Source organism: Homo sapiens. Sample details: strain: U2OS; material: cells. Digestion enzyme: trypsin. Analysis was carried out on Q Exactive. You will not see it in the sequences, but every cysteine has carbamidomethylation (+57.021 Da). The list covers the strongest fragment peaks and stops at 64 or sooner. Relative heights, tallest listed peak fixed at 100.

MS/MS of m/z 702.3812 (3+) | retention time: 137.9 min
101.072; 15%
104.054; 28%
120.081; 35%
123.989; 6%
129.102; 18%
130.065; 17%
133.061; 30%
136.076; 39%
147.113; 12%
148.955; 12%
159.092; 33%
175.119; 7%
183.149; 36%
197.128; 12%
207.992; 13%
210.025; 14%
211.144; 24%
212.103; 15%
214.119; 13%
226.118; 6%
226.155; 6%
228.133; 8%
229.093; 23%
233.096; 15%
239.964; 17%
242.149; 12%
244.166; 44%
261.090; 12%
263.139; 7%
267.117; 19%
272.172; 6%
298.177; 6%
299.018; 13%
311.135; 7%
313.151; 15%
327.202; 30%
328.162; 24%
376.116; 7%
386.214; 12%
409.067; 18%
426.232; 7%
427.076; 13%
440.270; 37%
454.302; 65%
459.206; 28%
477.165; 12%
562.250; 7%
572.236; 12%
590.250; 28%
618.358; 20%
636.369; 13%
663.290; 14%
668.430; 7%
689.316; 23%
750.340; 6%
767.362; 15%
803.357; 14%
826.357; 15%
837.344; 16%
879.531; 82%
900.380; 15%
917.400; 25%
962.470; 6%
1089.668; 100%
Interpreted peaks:
147.11,y1
244.17,y2
454.30,y4
668.43,y6
879.53,y8
440.27,y8++
1089.67,y10
261.09,b2
376.12,b3
477.17,b4
590.25,b5
689.32,b6
803.36,b7
917.40,b8
129.10,y1-H2O
226.16,y2-H2O
572.24,b5-H2O
900.38,b8-NH3
233.10,a2
562.25,a5
183.15,internal PL-CO
197.13,internal VP
211.14,internal PL
212.10,internal PN
214.12,internal VN
229.09,internal NN
313.15,internal PNT
327.20,internal LVN
328.16,internal VNN
426.23,internal LPNT
459.21,internal EDTL
636.37,internal PLPNTL
104.05,imm. M
Possible sequences:
* MEDTLVNNVPLPNTLPLPK | 0.99
PTMs: none
Chemical formula: C94H157N23O29S
Calculated mass: 2104.1238 Da
Precursor mass error: -1.0 ppm
Matched intensity: 64%
Bonds covered: 13 of 18
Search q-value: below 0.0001